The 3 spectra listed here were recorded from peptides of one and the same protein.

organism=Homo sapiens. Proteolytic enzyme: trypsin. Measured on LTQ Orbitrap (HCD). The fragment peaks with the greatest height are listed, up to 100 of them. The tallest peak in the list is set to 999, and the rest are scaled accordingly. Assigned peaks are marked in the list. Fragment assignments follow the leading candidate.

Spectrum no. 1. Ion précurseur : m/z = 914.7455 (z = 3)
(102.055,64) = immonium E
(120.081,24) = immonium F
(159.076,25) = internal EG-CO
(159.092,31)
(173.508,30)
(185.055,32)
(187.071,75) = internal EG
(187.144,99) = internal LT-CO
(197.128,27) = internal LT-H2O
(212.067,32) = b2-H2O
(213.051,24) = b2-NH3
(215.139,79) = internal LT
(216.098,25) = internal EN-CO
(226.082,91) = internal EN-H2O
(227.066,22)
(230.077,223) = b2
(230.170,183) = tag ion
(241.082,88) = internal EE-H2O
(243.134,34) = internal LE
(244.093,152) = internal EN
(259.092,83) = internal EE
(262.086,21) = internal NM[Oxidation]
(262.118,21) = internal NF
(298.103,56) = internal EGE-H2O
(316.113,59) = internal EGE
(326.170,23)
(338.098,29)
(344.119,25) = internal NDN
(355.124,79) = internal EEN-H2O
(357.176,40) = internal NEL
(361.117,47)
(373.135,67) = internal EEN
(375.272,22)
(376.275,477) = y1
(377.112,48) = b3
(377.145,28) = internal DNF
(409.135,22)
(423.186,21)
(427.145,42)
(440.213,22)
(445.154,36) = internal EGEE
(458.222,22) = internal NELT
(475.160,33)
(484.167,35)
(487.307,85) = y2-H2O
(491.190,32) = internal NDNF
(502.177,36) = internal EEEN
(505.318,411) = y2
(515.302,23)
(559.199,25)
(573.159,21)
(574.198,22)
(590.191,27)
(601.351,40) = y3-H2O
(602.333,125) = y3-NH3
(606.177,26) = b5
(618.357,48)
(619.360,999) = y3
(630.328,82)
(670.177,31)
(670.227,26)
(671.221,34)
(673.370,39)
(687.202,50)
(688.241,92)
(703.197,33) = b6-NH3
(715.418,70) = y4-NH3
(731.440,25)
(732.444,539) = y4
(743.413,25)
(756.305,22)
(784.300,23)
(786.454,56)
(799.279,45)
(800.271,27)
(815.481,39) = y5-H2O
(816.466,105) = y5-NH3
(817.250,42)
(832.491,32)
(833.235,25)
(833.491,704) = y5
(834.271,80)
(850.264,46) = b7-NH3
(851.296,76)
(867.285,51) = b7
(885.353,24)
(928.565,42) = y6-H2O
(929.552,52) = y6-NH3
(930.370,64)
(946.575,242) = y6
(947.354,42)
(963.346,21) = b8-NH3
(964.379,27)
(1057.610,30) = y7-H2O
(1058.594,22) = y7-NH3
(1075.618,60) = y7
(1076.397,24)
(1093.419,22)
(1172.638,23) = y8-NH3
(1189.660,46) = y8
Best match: DNM[Oxidation]NDNFLEGEEENELTLNEK[TMT6plex]
Confidence: confident

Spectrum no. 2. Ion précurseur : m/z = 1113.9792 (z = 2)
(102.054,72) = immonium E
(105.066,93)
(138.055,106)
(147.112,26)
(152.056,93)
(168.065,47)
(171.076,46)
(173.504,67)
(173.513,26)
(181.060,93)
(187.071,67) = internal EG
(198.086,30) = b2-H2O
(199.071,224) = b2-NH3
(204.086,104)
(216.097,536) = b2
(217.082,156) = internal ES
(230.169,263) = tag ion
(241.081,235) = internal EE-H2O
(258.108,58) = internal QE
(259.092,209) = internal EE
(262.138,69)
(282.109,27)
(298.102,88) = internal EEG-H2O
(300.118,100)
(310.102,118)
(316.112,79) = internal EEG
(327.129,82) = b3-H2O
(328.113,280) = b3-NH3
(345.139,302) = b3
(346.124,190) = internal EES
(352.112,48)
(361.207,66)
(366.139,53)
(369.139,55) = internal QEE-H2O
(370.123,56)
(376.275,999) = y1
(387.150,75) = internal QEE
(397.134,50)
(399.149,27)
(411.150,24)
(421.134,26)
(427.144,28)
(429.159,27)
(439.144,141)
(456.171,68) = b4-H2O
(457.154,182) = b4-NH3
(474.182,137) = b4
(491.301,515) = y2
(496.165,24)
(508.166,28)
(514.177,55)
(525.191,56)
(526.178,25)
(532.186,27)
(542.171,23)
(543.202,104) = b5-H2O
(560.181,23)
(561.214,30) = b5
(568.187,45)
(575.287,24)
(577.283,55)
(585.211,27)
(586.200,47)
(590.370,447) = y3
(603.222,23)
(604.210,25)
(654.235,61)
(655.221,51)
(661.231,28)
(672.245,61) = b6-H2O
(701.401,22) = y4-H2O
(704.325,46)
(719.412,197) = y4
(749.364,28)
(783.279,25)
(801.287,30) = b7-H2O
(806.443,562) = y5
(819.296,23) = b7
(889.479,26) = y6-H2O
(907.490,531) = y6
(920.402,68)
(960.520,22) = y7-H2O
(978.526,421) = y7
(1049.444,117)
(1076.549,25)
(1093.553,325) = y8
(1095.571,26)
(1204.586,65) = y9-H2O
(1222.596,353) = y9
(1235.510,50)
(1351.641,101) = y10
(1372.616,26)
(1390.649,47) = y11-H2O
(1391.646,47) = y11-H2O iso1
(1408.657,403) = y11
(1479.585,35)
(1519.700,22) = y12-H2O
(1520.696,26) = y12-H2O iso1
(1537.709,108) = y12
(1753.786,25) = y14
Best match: SQEESEEGEEDATSEVDK[TMT6plex]
Confidence: confident

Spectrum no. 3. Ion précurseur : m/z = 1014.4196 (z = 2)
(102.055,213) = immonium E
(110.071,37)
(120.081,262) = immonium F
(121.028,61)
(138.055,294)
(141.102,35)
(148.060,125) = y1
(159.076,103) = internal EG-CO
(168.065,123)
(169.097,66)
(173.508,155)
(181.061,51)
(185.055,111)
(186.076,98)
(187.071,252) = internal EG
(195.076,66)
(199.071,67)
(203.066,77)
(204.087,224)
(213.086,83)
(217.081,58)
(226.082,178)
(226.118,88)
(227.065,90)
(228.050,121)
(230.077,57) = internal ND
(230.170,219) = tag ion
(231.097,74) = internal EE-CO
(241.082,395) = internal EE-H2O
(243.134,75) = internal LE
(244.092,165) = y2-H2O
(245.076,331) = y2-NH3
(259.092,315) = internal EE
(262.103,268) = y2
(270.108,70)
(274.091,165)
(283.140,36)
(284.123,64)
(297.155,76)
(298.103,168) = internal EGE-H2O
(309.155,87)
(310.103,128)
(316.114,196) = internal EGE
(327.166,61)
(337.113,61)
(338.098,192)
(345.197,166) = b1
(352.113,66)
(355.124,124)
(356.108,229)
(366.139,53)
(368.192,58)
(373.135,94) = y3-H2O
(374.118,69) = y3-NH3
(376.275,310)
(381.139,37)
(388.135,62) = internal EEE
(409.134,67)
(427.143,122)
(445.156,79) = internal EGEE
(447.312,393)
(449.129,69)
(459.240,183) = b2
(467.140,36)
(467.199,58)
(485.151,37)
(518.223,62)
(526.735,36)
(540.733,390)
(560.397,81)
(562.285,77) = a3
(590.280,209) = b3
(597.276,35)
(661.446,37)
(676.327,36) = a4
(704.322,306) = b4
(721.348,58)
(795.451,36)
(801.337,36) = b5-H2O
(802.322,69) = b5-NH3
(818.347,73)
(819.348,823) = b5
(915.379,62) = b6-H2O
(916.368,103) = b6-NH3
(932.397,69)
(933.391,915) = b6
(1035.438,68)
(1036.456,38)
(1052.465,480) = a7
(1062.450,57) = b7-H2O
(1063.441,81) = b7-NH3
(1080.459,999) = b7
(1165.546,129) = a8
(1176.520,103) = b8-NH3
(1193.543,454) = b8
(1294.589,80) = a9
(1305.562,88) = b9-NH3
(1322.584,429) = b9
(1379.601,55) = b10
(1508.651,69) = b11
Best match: [TMT6plex]-DNMNDNFLEGEEENE
Confidence: confident

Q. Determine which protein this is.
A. Secretogranin-1 (CHGB, P05060).

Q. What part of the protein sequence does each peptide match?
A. SQEESEEGEEDATSEVDK (259-276), DNMNDNFLEGEEENE (540-554), DNMNDNFLEGEEENELTLNEK (540-560).

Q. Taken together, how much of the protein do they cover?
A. Covered residues: 39/677 (6%).